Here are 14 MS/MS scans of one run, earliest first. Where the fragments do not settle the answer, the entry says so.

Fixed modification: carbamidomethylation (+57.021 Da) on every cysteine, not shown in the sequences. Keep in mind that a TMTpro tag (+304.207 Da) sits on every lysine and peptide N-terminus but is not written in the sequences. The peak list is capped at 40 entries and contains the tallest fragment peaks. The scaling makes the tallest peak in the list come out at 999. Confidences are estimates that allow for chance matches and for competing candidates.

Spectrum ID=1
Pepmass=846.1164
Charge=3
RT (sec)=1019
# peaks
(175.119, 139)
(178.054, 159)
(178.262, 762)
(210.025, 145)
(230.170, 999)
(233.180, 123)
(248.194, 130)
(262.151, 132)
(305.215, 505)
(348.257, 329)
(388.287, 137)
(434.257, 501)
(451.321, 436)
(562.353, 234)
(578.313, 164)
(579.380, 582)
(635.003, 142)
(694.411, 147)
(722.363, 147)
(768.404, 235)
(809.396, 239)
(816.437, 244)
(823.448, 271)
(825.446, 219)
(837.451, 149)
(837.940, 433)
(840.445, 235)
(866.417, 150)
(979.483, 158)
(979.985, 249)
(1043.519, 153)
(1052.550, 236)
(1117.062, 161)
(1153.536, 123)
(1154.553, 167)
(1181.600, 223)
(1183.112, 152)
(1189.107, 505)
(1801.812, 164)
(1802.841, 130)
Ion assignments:
y1	451.32
y2	579.38
y3	694.41
y4	823.45
b1	434.26
b3	578.31
b5	722.36
b6	809.40
b7	866.42
b10	1153.54
b14++	979.48
b15++	1043.52
y2-NH3	562.35
p-NH3+++	840.45
cleaved tag	305.22
b14++ isotope	979.99
Rank 1: EGSGSSGTGEQKEDQK (confidence 99%)
Modified residues: only the fixed ones
Bonds covered: 10 of 15

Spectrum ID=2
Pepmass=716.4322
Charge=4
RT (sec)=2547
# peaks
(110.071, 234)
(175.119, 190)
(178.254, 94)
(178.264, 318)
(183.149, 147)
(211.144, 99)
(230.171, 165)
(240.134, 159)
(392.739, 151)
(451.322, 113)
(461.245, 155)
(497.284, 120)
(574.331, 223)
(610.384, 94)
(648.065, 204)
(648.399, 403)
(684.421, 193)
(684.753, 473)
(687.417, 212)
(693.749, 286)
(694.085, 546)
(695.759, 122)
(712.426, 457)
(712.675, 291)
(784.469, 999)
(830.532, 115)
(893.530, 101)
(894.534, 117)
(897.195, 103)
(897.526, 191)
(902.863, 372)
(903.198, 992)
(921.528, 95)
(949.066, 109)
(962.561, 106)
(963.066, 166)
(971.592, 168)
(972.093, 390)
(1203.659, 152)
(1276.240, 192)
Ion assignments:
y1	175.12
y4	461.25
y5	574.33
y6	687.42
y7	784.47
y7++	392.74
y8	921.53
y11	1203.66
b9++	830.53
b12++	971.59
b12+++	648.07
b13+++	693.75
H immonium	110.07
b12+++ isotope	648.40
b13+++ isotope	694.09
Rank 1: QVRPVTEKLPANHPLLTGQR (confidence 90%)
Modified residues: only the fixed ones
Bonds covered: 7 of 19

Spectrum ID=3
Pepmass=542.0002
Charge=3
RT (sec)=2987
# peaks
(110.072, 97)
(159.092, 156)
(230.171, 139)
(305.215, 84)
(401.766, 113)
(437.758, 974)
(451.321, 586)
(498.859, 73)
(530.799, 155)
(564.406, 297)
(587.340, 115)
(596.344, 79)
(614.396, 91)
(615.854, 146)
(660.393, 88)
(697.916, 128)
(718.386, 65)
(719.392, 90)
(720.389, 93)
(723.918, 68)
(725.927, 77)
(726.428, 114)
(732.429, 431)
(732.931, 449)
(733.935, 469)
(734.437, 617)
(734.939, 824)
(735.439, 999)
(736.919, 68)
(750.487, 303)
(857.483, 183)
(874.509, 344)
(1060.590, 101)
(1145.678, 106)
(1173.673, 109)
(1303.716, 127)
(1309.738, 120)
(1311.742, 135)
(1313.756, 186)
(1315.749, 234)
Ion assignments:
y1	451.32
y2	564.41
y3	750.49
b5	874.51
b5++	437.76
b6	1060.59
b6++	530.80
b7	1173.67
b7++	587.34
b3-NH3	614.40
b5-NH3	857.48
a7	1145.68
W immonium	159.09
cleaved tag	305.22
Rank 1: RVAQDWLK (confidence 90%)
Modified residues: only the fixed ones
Bonds covered: 3 of 7

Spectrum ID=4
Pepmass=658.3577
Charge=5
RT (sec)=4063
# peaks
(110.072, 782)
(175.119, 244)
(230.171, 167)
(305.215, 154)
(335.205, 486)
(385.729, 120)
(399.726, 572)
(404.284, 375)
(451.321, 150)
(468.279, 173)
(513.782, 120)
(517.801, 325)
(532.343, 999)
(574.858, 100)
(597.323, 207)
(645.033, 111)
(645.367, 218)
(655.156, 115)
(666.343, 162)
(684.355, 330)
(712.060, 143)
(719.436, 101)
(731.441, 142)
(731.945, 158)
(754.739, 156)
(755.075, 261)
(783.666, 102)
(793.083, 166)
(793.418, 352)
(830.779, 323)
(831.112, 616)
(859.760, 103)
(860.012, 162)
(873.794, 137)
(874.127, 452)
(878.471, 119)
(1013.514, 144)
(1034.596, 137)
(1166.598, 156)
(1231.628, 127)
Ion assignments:
y1	175.12
y7++	574.86
y10++	731.44
y14+++	645.03
y17+++	754.74
y18+++	793.08
y19+++	830.78
y20+++	873.79
b1	404.28
b2	532.34
b3++	335.21
b4++	399.73
b6++	513.78
H immonium	110.07
cleaved tag	305.22
y14+++ isotope	645.37
y10++ isotope	731.95
y17+++ isotope	755.08
y18+++ isotope	793.42
y19+++ isotope	831.11
Rank 1: VQHELDEAEERADIAESQVNKLR (confidence 90%)
Modified residues: only the fixed ones
Bonds covered: 10 of 22

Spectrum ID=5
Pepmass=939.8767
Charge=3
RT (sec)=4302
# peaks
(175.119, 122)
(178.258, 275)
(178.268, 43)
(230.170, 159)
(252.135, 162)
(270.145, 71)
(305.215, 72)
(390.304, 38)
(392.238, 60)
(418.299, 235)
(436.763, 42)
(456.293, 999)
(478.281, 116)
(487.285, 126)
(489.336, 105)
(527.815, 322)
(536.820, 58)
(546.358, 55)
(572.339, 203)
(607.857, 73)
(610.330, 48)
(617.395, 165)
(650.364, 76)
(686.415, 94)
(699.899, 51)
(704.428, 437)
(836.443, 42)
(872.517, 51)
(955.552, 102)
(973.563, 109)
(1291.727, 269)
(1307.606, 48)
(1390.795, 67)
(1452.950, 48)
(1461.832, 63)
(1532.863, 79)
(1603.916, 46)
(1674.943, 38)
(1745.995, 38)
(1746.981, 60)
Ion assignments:
y1	175.12
y4	456.29
y10	1291.73
y11	1390.80
y12	1461.83
y13	1532.86
y14	1603.92
y15	1674.94
y16	1746.00
b1	418.30
b2	489.34
b3	546.36
b4	617.40
b5	704.43
b7	872.52
b8	973.56
y7-H2O++	536.82
b5-H2O	686.42
b8-H2O	955.55
a1	390.30
internal PAT-H2O	252.14
internal PAT	270.15
cleaved tag	305.22
Rank 1: LAGASPATVAAAAAVGSGSKDPLAR (confidence 99%)
Modified residues: only the fixed ones
Bonds covered: 16 of 24

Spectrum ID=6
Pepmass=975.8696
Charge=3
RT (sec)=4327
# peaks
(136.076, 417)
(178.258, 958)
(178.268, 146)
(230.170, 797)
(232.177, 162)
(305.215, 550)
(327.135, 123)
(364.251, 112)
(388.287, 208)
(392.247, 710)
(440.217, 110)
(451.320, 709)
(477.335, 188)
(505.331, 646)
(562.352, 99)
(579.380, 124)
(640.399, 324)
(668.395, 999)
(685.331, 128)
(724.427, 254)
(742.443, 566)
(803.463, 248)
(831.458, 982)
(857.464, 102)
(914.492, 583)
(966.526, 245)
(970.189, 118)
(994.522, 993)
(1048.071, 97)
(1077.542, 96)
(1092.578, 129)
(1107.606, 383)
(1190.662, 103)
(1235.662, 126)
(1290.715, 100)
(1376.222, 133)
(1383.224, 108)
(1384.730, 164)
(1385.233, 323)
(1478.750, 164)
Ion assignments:
y1	451.32
y2	579.38
y3	742.44
y4	857.46
y5	914.49
y7++	724.43
y12++	1048.07
b1	392.25
b2	505.33
b3	668.40
b4	831.46
b5	994.52
b6	1107.61
b7	1235.66
b9	1478.75
b13++	1092.58
y2-NH3	562.35
a1	364.25
a2	477.34
a3	640.40
a4	803.46
a5	966.53
p-NH3+++	970.19
internal YY	327.14
internal LYY	440.22
Y immonium	136.08
cleaved tag	305.22
Rank 1: SLYYYIQQDTKGDYQK (confidence 99%)
Modified residues: only the fixed ones
Bonds covered: 13 of 15

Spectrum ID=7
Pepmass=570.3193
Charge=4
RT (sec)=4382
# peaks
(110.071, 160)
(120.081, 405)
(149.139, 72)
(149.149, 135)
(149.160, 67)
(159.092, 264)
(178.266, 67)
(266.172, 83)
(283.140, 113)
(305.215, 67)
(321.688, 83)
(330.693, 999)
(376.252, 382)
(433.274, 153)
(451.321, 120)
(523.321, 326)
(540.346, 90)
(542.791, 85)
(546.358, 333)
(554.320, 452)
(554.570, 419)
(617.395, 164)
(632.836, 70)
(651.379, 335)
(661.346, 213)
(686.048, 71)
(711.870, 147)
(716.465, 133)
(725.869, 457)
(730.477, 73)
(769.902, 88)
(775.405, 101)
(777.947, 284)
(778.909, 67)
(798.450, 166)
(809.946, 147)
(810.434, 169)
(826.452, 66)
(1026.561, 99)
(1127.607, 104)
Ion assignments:
y4++	266.17
y5++	330.69
y6	775.41
b1	376.25
b2	433.27
b3	546.36
b5	716.47
b12++	809.95
y5-H2O++	321.69
p-CH4SO++++	554.32
cleaved tag	305.22
p-CH4SO++++ isotope	554.57
Rank 1: AGLLGLLEEM[+15.9949]RDERLSR (confidence 90%)
Modified residues: oxidation on M10
Bonds covered: 7 of 16

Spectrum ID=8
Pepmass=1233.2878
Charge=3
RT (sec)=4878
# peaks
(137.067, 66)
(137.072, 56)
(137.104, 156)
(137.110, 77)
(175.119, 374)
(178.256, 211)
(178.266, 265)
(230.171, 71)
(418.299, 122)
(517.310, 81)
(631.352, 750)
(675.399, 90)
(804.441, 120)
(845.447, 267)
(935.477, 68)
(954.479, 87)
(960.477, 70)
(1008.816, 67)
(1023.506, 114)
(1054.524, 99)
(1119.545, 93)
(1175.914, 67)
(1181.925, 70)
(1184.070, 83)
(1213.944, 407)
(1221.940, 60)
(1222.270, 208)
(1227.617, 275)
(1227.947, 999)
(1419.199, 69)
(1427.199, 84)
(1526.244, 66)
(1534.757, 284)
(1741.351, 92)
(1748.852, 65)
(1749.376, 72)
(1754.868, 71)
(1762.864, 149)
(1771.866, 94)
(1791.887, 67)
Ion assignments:
y1	175.12
y5	517.31
y6	631.35
y8	845.45
y9	960.48
y17++	954.48
y19++	1054.52
b1	418.30
b3	675.40
b4	804.44
b5	935.48
b18++	1227.62
b21++	1427.20
Rank 1: LQEEMLQREEAESTLQSFRQDVDNASLAR (confidence 90%)
Modified residues: only the fixed ones
Bonds covered: 12 of 28

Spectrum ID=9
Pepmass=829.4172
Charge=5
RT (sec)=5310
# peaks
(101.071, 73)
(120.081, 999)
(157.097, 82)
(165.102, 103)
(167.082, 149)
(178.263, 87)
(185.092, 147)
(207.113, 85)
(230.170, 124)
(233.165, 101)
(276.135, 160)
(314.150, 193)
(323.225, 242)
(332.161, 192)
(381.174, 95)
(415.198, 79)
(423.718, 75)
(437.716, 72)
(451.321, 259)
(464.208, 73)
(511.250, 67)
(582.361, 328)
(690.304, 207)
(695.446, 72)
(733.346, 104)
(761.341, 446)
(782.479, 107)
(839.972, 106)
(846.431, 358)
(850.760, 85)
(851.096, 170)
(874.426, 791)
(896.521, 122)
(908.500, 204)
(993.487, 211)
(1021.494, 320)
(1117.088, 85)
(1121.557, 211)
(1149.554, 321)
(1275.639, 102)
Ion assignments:
y1	451.32
y2	582.36
y3	695.45
y4	782.48
y5	896.52
internal PSF-H2O	314.15
internal PSF	332.16
Q immonium	101.07
F immonium	120.08
Rank 1: FRCPEALFQPSFLGMESCGIHETTFNSIMK (confidence 60%) / another sequence or form (confidence 40%)

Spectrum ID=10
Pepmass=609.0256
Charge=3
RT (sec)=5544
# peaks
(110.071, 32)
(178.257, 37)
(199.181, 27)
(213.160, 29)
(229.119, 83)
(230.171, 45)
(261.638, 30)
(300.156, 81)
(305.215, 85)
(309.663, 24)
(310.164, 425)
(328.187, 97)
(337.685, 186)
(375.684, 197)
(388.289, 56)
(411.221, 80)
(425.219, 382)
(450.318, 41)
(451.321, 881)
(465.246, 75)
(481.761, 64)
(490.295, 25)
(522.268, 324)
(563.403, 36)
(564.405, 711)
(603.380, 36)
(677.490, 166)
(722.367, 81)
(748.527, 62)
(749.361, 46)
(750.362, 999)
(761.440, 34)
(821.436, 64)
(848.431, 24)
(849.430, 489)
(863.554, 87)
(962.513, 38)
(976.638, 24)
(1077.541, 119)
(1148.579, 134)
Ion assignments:
y1	451.32
y2	564.41
y3	677.49
y4	748.53
y5	863.55
y6	976.64
b1	465.25
b2	522.27
b4	750.36
b5	849.43
b6	962.51
b7	1077.54
b8	1148.58
a4	722.37
a5	821.44
internal VL	213.16
internal LD	229.12
internal LDA	300.16
internal VLD	328.19
cleaved tag	305.22
Rank 1: CGPMVLDALIK (confidence 99%)
Modified residues: only the fixed ones
Bonds covered: 9 of 10

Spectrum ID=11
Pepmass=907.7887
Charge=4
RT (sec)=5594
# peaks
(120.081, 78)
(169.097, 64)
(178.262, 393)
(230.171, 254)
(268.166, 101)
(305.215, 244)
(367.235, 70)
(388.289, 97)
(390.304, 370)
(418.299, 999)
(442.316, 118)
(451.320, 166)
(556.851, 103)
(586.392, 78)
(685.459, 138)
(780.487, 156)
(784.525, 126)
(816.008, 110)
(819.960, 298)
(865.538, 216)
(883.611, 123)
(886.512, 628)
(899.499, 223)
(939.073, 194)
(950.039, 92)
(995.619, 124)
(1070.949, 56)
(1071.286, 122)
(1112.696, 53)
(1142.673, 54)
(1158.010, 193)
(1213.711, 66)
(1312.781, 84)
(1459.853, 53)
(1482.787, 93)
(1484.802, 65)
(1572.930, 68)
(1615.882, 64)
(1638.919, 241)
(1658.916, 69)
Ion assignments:
y1	451.32
y2++	442.32
y4	1112.70
y4++	556.85
y9	1638.92
y9++	819.96
y11++	950.04
y21+++	1070.95
b1	418.30
b3	586.39
b4	685.46
b5	784.53
b9++	780.49
b10++	816.01
b11++	865.54
b12++	939.07
b13++	995.62
a1	390.30
internal PA	169.10
internal PAV	268.17
internal PAVV	367.24
F immonium	120.08
cleaved tag	305.22
y21+++ isotope	1071.29
Rank 1: IPAVVVEKDAVFIPAGWDNDKK (confidence 99%)
Modified residues: only the fixed ones
Bonds covered: 12 of 21

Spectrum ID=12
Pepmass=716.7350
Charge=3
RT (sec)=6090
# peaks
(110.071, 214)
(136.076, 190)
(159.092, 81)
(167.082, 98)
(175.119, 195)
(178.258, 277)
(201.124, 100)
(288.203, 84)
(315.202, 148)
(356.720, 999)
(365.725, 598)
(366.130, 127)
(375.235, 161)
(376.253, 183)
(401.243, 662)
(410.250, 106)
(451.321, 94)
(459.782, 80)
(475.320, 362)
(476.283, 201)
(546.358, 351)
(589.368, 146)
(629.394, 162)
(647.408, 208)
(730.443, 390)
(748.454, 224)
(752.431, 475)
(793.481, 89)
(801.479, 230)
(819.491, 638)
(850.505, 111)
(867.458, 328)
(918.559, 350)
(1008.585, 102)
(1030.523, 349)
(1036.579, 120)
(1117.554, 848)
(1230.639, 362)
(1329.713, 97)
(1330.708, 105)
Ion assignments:
y1	175.12
y2	288.20
y3	375.24
y4	476.28
y5	589.37
y6	752.43
y7	867.46
y8	1030.52
y9	1117.55
y10	1230.64
y11	1329.71
b1	376.25
b2	475.32
b3	546.36
b4	647.41
b5	748.45
b6	819.49
b7	918.56
b4-H2O	629.39
b5-H2O	730.44
b6-H2O	801.48
internal IS	201.12
internal SYD	366.13
Y immonium	136.08
y11 isotope	1330.71
Rank 1: AVATTAVISYDYLTSLR (confidence 99%)
Modified residues: only the fixed ones
Bonds covered: 16 of 16

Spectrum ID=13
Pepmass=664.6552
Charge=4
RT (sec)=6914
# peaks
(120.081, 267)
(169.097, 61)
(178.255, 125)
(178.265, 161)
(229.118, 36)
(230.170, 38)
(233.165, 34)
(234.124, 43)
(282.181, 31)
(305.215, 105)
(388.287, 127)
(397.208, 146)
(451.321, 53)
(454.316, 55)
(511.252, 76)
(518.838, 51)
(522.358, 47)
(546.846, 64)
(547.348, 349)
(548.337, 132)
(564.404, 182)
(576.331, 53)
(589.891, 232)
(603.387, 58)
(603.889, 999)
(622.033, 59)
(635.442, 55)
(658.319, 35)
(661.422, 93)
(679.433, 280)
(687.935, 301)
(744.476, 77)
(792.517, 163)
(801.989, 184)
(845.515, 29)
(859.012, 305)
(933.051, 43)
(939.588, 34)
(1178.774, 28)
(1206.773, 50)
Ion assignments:
y2	564.40
y3	679.43
y4	792.52
y5	939.59
b3++	454.32
b4++	518.84
b5++	547.35
b6	1206.77
b6++	603.89
b8++	687.94
b9++	744.48
b10++	801.99
b11++	859.01
y3-H2O	661.42
a6	1178.77
internal PA	169.10
internal LD	229.12
internal IPA	282.18
internal EGIP	397.21
internal PALDN	511.25
internal DK	548.34
internal PALDNF	658.32
F immonium	120.08
cleaved tag	305.22
Rank 1: GLKEGIPALDNFLDKL (confidence 99%)
Modified residues: only the fixed ones
Bonds covered: 11 of 15

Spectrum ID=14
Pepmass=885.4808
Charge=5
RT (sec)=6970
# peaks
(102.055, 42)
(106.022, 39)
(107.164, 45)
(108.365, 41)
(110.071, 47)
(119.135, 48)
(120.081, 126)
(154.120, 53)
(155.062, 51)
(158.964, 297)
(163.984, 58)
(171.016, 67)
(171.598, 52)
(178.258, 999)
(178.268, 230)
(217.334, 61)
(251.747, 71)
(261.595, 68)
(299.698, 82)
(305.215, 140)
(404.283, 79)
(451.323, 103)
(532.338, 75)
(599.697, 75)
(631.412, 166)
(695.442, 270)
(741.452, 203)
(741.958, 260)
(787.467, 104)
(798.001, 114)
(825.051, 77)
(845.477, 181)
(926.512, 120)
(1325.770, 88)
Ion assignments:
y1	451.32
y2++	299.70
y3	695.44
y7++	741.45
y8++	798.00
y8+++	532.34
b1	404.28
b3	631.41
b10++	926.51
internal PEKQ	787.47
E immonium	102.06
F immonium	120.08
cleaved tag	305.22
y7++ isotope	741.96
Rank 1: VNLFTDFDKYMTISDEWDIPEKQPFK (confidence 90%)
Modified residues: only the fixed ones
Bonds covered: 8 of 25

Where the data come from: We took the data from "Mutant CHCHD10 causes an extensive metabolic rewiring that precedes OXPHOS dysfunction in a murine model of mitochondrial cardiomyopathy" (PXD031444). Sample species: Mus musculus. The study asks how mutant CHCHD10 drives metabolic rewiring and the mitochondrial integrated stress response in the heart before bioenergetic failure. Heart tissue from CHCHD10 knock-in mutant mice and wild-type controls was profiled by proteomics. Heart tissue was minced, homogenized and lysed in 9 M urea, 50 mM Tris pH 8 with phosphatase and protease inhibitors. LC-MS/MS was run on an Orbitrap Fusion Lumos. The proteins had been digested by trypsin. Fragmentation was carried out by HCD, with Orbitrap Fusion Lumos as the instrument.